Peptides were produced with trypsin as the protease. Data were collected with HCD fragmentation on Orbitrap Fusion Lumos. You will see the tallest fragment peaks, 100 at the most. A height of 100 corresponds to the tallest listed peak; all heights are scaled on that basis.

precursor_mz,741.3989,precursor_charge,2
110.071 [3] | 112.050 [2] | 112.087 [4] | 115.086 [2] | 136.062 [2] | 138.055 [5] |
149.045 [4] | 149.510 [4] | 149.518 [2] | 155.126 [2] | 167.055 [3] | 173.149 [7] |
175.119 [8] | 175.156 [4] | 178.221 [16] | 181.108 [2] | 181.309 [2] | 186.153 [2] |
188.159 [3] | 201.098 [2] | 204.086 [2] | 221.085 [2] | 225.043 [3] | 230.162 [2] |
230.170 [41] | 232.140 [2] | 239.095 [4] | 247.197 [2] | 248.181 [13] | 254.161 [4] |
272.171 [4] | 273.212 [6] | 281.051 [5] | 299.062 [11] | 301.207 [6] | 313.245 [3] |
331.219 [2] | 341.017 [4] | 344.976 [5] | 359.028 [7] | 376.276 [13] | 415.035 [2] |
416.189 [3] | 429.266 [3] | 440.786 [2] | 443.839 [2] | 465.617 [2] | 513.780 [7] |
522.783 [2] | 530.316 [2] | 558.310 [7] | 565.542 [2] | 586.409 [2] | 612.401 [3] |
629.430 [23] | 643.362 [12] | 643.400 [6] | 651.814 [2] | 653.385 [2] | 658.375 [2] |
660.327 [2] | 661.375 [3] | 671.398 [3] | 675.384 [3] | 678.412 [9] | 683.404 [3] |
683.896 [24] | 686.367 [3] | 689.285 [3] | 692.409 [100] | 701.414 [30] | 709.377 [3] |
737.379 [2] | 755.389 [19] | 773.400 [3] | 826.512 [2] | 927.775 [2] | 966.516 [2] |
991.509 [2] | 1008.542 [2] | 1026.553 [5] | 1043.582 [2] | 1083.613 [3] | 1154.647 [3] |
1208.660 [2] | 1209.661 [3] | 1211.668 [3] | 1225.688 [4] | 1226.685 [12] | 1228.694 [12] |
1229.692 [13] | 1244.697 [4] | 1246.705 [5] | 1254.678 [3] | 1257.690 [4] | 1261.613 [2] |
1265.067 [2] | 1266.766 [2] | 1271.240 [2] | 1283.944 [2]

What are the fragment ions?
376.276 → y1 +K[TMT6plex]
629.430 → y3 +PR
301.207 → b1 +[TMT6plex]-A
429.266 → b2 +Q
558.310 → b3 +E
686.367 → b4 +Q
612.401 → y3-NH3
826.512 → y5-H3PO4
1083.613 → y7-H3PO4
755.389 → b5-H3PO4
1008.542 → b7-H3PO4
273.212 → a1
530.316 → a3
658.375 → a4
692.409 → p-H3PO4 2+
112.087 → immonium R-NH3
230.170 → intact tag

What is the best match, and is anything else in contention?
[TMT6plex]-AQEQS[Phospho]PRK[TMT6plex]
Est. probability: 0.99
Alternatives: none

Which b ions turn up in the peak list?
b1, b2, b3 and b4.

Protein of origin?
Cytokine-like nuclear factor N-PAC (Glyr1, Q922P9), residues 162 to 169.